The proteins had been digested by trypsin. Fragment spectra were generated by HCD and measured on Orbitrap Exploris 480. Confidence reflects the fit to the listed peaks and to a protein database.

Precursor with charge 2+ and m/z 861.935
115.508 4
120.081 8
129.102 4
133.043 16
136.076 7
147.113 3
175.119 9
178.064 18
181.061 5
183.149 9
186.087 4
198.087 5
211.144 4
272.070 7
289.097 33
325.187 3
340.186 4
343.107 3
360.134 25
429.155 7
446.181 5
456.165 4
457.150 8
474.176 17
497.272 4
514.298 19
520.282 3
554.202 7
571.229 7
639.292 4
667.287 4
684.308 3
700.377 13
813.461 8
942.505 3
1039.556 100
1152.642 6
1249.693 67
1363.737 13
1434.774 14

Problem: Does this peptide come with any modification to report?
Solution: The answer is yes: carbamidomethylation on C1.

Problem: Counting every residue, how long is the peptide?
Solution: Its length is 14 residues.

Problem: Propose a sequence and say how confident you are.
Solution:
- C[+57.0215]QANPIPEIWPIER (near certain)

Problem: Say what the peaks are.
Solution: 133.043: a1 | 175.119: y1 | 183.149: int. PI-CO | 186.087: int. AN | 211.144: int. PI | 272.070: b2-NH3 | 289.097: b2 | 325.187: int. NPI | 340.186: int. IPE | 343.107: b3-NH3 | 360.134: b3 | 446.181: a4 | 456.165: b4-H2O | 457.150: b4-NH3 | 474.176: b4 | 497.272: y4-NH3 | 514.298: y4 | 520.282: y8²⁺ | 554.202: b5-NH3 | 571.229: b5 | 667.287: b6-NH3 | 684.308: b6 | 700.377: y5 | 813.461: y6 | 942.505: y7 | 1039.556: y8 | 1152.642: y9 | 1249.693: y10 | 1363.737: y11 | 1434.774: y12

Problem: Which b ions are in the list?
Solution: b2, b3, b4, b5 and b6.